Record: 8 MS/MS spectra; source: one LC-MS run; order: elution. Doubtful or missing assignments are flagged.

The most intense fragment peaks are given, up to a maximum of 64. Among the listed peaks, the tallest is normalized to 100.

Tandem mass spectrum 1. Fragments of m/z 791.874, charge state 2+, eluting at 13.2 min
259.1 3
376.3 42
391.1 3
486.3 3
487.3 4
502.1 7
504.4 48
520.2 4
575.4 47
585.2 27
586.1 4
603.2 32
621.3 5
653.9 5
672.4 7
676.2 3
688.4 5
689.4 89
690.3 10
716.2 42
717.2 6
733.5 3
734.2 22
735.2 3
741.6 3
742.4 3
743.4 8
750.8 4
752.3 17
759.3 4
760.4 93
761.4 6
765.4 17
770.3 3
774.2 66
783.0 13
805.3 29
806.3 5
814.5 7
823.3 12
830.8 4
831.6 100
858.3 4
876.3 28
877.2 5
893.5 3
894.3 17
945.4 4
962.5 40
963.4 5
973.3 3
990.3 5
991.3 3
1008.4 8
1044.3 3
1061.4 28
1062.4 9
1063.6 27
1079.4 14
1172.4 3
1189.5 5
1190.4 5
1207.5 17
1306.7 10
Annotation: {"y1": 376.3, "y2": 504.4, "y3": 575.4, "y4": 689.4, "y5": 760.4, "y6": 831.6, "y7": 962.5, "y8": 1063.6, "y10": 1306.7, "y10 2+": 653.9, "b4": 520.2, "b5": 621.3, "b6": 752.3, "b7": 823.3, "b8": 894.3, "b9": 1008.4, "b10": 1079.4, "b11": 1207.5, "y2-H2O": 486.3, "y2-NH3": 487.3, "y4-NH3": 672.4, "y5-NH3": 743.4, "y6-NH3": 814.5, "y7-NH3": 945.4, "b2-H2O": 259.1, "b4-H2O": 502.1, "b5-H2O": 603.2, "b6-H2O": 734.2, "b7-H2O": 805.3, "b8-H2O": 876.3, "b9-H2O": 990.3, "b10-H2O": 1061.4, "b11-H2O": 1189.5, "parent-H2O 2+": 783.0, "y4 iso1": 690.3, "y5 iso1": 761.4, "y7 iso1": 963.4}
ID: EM[+15.9949]DQTMAANAQK[+229.1629], high
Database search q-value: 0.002
Taxon: Homo sapiens
Neutral mass: 1581.733 Da

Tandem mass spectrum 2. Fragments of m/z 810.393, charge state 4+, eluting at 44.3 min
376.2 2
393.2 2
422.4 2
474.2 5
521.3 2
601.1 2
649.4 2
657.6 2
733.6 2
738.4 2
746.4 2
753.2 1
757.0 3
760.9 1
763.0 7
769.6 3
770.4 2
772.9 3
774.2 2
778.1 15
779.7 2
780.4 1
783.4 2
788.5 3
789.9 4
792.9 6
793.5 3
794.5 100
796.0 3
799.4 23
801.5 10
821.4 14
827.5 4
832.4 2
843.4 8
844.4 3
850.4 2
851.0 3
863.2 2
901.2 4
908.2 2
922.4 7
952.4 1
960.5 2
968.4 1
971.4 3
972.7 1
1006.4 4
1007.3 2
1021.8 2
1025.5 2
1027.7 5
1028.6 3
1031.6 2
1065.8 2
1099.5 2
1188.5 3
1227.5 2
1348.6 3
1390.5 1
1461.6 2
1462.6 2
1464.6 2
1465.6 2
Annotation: {"y3": 393.2, "y6": 746.4, "y7": 843.4, "y9 2+": 657.6, "y17 2+": 1065.8, "y19 3+": 801.5, "b2": 474.2, "b12 2+": 827.5, "b17 3+": 799.4, "y7 iso1": 844.4}
ID: [+229.1629]-EDSM[+15.9949]EDRGEEDDSLAIK[+229.1629]PPQQMSR picked at isotope +1, high
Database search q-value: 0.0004
Neutral mass: 3237.543 Da (M+1 peak)

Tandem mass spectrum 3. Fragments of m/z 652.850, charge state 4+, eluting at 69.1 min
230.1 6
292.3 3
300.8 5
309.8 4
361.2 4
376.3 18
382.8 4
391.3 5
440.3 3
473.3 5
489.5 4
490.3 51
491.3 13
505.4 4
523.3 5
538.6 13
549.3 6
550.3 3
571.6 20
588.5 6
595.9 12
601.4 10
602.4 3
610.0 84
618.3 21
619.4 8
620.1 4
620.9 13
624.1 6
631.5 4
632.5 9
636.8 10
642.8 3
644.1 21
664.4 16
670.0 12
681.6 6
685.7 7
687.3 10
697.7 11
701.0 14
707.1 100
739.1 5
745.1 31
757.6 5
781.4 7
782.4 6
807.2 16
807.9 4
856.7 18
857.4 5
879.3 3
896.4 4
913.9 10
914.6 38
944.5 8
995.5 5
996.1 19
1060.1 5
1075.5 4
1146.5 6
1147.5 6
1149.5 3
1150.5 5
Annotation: {"y1": 376.3, "y2": 490.3, "y3": 618.3, "y3 2+": 309.8, "y4": 781.4, "y4 2+": 391.3, "y5": 896.4, "y16 3+": 687.3, "b3": 549.3, "b11 2+": 701.0, "b12 2+": 757.6, "b13 2+": 807.2, "b13 3+": 538.6, "b14 2+": 856.7, "b14 3+": 571.6, "b15 2+": 913.9, "b15 3+": 610.0, "b17 3+": 707.1, "b18 3+": 745.1, "y2-NH3": 473.3, "y3-NH3": 601.4, "y2 iso1": 491.3, "b3 iso1": 550.3, "y3-NH3 iso1": 602.4, "y3 iso1": 619.4}
ID: [+229.1629]-M[+15.9949]GDFGSIHRPGIVVDYQNK[+229.1629] picked at isotope +1, high
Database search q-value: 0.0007
Taxon: Homo sapiens
Neutral mass: 2607.371 Da (M+1 peak)

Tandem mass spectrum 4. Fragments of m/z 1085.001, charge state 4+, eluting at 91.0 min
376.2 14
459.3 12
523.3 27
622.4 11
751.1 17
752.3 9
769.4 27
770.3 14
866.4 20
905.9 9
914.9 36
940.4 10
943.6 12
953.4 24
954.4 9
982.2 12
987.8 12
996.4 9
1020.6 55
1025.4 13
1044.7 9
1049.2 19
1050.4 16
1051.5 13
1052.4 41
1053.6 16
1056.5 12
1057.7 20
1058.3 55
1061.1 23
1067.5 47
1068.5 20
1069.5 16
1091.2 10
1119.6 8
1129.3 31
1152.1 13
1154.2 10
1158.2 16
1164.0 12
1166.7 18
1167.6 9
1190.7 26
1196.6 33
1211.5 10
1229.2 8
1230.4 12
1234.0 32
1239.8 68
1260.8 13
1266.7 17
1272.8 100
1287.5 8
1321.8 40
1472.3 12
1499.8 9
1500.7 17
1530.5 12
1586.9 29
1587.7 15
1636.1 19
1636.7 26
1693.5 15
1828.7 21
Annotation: {"y2": 523.3, "y3": 622.4, "y5": 866.4, "y6": 953.4, "y7": 1067.5, "y8": 1166.7, "b18 2+": 1061.1, "b20 2+": 1154.2, "b24 3+": 943.6, "b25 2+": 1472.3, "b28 2+": 1636.1, "b29 3+": 1129.3, "b30 3+": 1158.2, "b31 3+": 1196.6, "b5-NH3": 769.4, "b28-H3PO4 2+": 1586.9, "a2": 459.3, "y1 or y4 2+": 376.2, "b28-H3PO4 3+ or b27 3+": 1058.3, "b5-NH3 iso1": 770.3, "y6 iso1": 954.4, "y7 iso1": 1068.5, "y8 iso1": 1167.6}
ID: [+229.1629]-RTSDPSAAVNHVSSTTS[+79.9663]LGENYEDDDLVNSDEVM[+15.9949]K[+229.1629], very low; or [+229.1629]-RTSDPSAAVNHVSS[+79.9663]TTSLGENYEDDDLVNSDEVM[+15.9949]K[+229.1629], very low; or [+229.1629]-RTSDPSAAVNHVS[+79.9663]STTSLGENYEDDDLVNSDEVM[+15.9949]K[+229.1629], very low; or [+229.1629]-RTSDPSAAVNHVSSTT[+79.9663]SLGENYEDDDLVNSDEVM[+15.9949]K[+229.1629], very low
Positional isomers that this scan does not fully resolve.
Neutral mass: 4335.975 Da

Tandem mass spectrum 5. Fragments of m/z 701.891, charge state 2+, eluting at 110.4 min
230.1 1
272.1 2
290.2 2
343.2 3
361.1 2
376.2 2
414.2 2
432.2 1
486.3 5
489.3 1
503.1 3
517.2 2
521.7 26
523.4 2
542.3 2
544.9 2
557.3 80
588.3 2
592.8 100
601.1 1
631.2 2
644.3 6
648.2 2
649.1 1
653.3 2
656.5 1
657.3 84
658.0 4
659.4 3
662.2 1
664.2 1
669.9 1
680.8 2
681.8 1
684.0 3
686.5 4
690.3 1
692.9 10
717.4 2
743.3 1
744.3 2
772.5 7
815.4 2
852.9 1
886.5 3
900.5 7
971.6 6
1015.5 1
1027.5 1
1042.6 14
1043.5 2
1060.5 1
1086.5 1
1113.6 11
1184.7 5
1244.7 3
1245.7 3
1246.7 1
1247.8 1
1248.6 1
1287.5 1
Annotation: {"y3": 290.2, "y4": 361.1, "y5": 432.2, "y6": 503.1, "b4": 659.4, "b5": 772.5, "b6": 900.5, "b7": 971.6, "b8": 1042.6, "b9": 1113.6, "b10": 1184.7, "y3-H2O": 272.1, "y4-H2O": 343.2, "y5-H2O": 414.2, "parent-H2O 2+": 692.9, "b8 iso1": 1043.5}
ID: [+229.1629]-STQLLQAAAAEA, fairly high
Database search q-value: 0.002
Taxon: Homo sapiens
Neutral mass: 1401.767 Da
Peptide ends: one end was not made by the enzyme

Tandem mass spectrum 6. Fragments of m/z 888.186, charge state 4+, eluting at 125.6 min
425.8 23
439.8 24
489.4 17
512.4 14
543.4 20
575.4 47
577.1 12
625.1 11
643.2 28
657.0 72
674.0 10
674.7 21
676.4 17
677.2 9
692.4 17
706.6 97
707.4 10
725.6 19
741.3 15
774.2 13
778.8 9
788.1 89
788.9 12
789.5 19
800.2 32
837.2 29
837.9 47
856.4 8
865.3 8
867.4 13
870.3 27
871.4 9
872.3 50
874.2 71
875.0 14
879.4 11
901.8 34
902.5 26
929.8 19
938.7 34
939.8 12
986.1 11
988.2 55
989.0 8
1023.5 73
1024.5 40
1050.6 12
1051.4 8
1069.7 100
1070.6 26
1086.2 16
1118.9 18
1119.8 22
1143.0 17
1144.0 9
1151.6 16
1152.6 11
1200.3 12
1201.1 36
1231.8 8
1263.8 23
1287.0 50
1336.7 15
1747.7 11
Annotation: {"y5": 676.4, "y6": 789.5, "y8": 1023.5, "y8 2+": 512.4, "y9": 1151.6, "y12 2+": 725.6, "y15 2+": 874.2, "y16 2+": 938.7, "y17 2+": 988.2, "y18 2+": 1069.7, "y22 2+": 1287.0, "y23 2+": 1336.7, "b4": 741.3, "b5 2+": 439.8, "b6 2+": 489.4, "b8 2+": 575.4, "b9 2+": 657.0, "b10 2+": 706.6, "b11 2+": 788.1, "b13 2+": 901.8, "b15 2+": 986.1, "b16 2+": 1050.6, "b17 2+": 1086.2, "b18 2+": 1143.0, "b20 2+": 1263.8, "y8 iso1": 1024.5, "y9 iso1": 1152.6}
ID: [+229.1629]-NSM[+15.9949]YHVGDYVYVEPAEANLQPHIVC[+57.0215]IER picked at isotope +1, high
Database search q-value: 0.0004
Taxon: Homo sapiens
Neutral mass: 3548.715 Da (M+1 peak)

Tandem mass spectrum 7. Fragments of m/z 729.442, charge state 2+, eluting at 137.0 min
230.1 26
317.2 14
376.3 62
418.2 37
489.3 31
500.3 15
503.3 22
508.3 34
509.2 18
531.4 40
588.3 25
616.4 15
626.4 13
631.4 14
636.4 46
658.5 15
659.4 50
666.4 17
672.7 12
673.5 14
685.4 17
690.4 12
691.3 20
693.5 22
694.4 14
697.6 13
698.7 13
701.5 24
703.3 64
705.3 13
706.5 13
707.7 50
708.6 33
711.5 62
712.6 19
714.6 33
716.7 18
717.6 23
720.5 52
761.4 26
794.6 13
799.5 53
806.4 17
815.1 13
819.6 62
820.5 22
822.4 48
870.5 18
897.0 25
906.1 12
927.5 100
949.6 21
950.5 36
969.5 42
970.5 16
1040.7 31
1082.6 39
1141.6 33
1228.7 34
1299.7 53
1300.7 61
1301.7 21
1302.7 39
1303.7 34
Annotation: {"y1": 376.3, "y2": 489.3, "y3": 636.4, "y4": 799.5, "y5": 870.5, "y6": 927.5, "y7": 1040.7, "y8": 1141.6, "b1": 317.2, "b2": 418.2, "b3": 531.4, "b4": 588.3, "b5": 659.4, "b6": 822.4, "b7": 969.5, "b8": 1082.6, "a3": 503.3, "a5": 631.4, "parent-H2O 2+": 720.5, "b7 iso1": 970.5}
ID: [+229.1629]-STIGAYFLK[+229.1629], high
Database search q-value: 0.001
Taxon: Homo sapiens
Neutral mass: 1456.869 Da

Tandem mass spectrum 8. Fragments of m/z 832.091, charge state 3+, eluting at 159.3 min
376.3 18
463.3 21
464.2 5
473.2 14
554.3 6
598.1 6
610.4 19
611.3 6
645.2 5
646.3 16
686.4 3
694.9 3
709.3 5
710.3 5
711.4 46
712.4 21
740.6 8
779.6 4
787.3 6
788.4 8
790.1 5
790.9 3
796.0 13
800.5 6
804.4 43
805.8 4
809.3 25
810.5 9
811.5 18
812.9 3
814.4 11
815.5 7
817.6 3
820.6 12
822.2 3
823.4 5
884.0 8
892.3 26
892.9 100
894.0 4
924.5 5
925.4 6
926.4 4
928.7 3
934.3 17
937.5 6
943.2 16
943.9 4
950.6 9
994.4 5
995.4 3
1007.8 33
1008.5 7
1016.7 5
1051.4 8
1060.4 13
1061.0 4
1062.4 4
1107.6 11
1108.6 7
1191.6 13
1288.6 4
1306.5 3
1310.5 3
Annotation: {"y1": 376.3, "y2": 463.3, "y3": 610.4, "y4": 711.4, "y5": 810.5, "y6": 924.5, "y12 2+": 779.6, "b5": 709.3, "b7": 937.5, "b8": 994.4, "b9": 1107.6, "b9 2+": 554.3, "b15 2+": 892.9, "b16 2+": 943.2, "b18 2+": 1060.4, "b6-H2O": 804.4, "b11-H2O 2+": 646.3, "b17-H2O 2+": 1007.8, "y2 iso1": 464.2, "y3 iso1": 611.3, "y4 iso1": 712.4, "b8 iso1": 995.4, "b9 iso1": 1108.6}
ID: [+229.1629]-SSGTFLS[+27.9949]GLSDC[+57.0215]TNVTFSK[+229.1629], medium; or [+229.1629]-S[+27.9949]SGTFLSGLSDC[+57.0215]TNVTFSK[+229.1629], very low; or [+229.1629]-SS[+27.9949]GTFLSGLSDC[+57.0215]TNVTFSK[+229.1629], very low
Positional isomers that this scan does not fully resolve.
Taxon: Homo sapiens
Neutral mass: 2493.251 Da

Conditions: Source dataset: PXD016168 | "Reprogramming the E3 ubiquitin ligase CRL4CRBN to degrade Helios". This sample is of Homo sapiens origin. Conditions of this sample: run type: fraction series; strain: Jurkat; material: cells; health: T-cell acute lymphoblastic leukemia cell line; time: 4 hours; tmt channels: vehicle (DMSO) x3, ALV1 1 µM, ALV2 1 µM; fraction: 4. Cleaved with trypsin. Recorded with CID fragmentation (instrument: Orbitrap Fusion Lumos). Fragment tolerance: 0.5 m/z.